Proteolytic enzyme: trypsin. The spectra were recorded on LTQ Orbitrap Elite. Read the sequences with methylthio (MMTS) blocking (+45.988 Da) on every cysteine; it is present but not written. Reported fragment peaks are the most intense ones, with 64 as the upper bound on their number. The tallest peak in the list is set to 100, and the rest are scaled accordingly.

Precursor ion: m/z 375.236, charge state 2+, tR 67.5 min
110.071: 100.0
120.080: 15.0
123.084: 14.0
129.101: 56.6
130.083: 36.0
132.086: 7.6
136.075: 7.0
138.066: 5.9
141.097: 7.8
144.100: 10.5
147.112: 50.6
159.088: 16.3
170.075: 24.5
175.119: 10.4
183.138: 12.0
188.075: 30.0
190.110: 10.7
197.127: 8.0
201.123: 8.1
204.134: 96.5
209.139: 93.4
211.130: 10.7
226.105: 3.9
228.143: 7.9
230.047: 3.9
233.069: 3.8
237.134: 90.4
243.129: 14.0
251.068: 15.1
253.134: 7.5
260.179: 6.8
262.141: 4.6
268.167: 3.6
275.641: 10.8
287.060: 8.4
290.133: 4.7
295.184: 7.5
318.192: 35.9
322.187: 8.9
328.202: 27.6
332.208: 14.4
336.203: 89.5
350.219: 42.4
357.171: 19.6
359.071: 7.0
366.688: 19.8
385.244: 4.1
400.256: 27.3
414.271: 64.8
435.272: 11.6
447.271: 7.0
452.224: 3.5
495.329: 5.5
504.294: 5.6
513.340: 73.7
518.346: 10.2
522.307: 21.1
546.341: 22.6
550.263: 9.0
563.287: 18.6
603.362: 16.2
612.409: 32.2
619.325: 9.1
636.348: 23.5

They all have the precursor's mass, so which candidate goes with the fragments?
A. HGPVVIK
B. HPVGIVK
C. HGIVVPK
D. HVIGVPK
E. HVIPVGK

E
Count the b and y ions that match: 3 for A, 4 for B, 3 for C, 7 for D and 10 for E.

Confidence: 99%
Assigned peaks:
immonium H 110.071
y1-H2O 129.101
y1 147.112
internal PV 197.127
y2 204.134
a2 209.139
b2 237.134
b3-H2O 332.208
b3 350.219
y4 400.256
b4 447.271
y5 513.340
a5 518.346
b5 546.341
b6 603.362
y6 612.409